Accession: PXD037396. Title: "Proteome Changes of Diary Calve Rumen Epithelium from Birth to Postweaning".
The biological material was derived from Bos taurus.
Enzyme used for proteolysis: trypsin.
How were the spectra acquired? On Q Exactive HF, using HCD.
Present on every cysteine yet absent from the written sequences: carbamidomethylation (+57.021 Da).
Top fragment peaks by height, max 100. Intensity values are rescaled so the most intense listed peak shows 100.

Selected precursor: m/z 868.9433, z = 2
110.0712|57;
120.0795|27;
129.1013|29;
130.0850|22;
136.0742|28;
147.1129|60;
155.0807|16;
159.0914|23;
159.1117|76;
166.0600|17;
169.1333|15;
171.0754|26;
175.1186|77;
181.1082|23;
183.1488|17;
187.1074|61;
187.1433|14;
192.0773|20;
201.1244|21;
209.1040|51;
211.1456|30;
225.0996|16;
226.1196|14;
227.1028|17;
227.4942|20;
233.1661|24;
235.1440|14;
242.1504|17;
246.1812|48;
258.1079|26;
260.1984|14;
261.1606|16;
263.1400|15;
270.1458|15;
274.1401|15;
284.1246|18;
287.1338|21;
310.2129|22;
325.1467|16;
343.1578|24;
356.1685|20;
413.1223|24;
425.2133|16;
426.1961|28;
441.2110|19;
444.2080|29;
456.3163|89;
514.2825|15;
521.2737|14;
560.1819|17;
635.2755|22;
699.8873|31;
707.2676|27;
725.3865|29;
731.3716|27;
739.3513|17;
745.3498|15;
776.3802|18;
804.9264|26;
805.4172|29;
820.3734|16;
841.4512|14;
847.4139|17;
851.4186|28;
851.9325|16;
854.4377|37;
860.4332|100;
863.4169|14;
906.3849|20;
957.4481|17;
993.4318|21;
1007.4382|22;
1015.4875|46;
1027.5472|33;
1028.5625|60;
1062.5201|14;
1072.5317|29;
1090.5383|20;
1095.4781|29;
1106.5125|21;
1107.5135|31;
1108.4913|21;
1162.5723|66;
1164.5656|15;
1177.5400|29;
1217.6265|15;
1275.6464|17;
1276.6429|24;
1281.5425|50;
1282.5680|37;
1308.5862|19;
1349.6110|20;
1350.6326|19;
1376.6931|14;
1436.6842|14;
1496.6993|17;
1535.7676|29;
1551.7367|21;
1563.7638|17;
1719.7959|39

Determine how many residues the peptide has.
15 amino acid residues.

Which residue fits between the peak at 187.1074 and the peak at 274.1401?
Observed difference: 87.0327. Matching residue: serine (S). Residue mass: 87.0320.

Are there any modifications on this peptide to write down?
No modification to report.

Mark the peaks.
{"y1": 147.1129, "y2": 246.1812, "y4": 456.3163, "y6": 731.3716, "y8": 1015.4875, "y9": 1162.5723, "y10": 1275.6464, "y11": 1376.6931, "b2": 187.1074, "b3": 274.1401, "b11": 1281.5425, "y1-H2O": 129.1013, "y1-NH3": 130.0850, "b4-H2O": 343.1578, "b5-H2O": 444.2080, "b8-H2O": 851.4186, "a2": 159.1117, "precursor-NH3^2+": 860.4332, "PLV internal": 310.2129, "HCD internal": 413.1223, "Imm-H": 110.0712, "Imm-F": 120.0795, "y10 isotope": 1276.6429}

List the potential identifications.
SVSSTIFFHCDPLVK (good, 90%)

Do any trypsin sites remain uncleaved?
No.

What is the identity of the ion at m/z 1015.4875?
m/z 1015.4875 is assigned as y8, that is, the last 8 residues (FHCDPLVK), charge 1+.

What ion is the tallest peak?
Peak m/z 860.4332 -> precursor-NH3^2+: the whole peptide after loss of ammonia.

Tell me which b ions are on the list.
b2, b3 and b11.